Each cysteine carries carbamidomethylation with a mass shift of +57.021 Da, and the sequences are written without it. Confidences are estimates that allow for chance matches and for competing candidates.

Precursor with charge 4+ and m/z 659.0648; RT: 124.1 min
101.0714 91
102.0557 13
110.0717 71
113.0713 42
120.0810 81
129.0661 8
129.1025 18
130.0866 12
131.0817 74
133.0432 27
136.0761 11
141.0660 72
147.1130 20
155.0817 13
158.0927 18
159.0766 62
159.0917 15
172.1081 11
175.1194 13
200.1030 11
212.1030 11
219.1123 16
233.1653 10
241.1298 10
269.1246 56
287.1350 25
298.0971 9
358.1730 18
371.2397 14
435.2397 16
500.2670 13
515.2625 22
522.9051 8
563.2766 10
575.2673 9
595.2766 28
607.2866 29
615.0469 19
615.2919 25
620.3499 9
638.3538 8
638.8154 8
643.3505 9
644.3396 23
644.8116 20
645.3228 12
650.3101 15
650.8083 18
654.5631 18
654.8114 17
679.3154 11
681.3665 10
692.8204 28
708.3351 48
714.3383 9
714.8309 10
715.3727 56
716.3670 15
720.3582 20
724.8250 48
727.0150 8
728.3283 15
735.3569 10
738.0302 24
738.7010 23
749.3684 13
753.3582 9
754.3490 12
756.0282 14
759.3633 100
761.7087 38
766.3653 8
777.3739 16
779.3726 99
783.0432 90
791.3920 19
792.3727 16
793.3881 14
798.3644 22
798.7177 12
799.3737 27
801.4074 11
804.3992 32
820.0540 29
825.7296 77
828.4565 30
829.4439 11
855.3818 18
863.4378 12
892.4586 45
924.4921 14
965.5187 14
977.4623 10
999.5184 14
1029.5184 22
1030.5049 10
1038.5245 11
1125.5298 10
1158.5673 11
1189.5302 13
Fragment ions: 175.1194 y1; 435.2397 y3; 607.2866 y5; 708.3351 y6; 779.3726 y7; 892.4586 y8; 1029.5184 y9; 515.2625 y9²⁺; 595.2766 y10²⁺; 644.8116 y11²⁺; 724.8250 y12²⁺; 798.3644 y13²⁺; 855.3818 y14²⁺; 727.0150 y18³⁺; 759.3633 y19³⁺; 783.0432 y20³⁺; 825.7296 y21³⁺; 159.0766 b2; 287.1350 b3; 358.1730 b4; 924.4921 b9; 158.0927 y1-NH3; 371.2397 y3-CH4SO; 644.3396 y6-CH4SO; 715.3727 y7-CH4SO; 828.4565 y8-CH4SO; 965.5187 y9-CH4SO; 563.2766 y10-CH4SO²⁺; 766.3653 y13-CH4SO²⁺; 141.0660 b2-H2O; 269.1246 b3-H2O; 714.3383 b13-NH3²⁺; 131.0817 a2; 654.5631 precursor-H2O⁴⁺; 654.8114 precursor-NH3⁴⁺; 172.1081 int QA-CO; 200.1030 int QA; 298.0971 int CH; 681.3665 int PRLAEN; 101.0714 Imm-Q; 102.0557 Imm-E; 110.0717 Imm-H; 120.0810 Imm-F; 133.0432 Imm-C(cam)
What it could be:
1) GTQAPRLAENFCVCHLATGDM[+15.9949]LR, 0.99
Calculated mass: 2632.2308 Da; Matched intensity: 65%

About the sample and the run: Derived from Homo sapiens. Conditions of this sample: method: Q Exactive, LC-MS/MS. Protein cleavage by trypsin. Precursors were fragmented using HCD.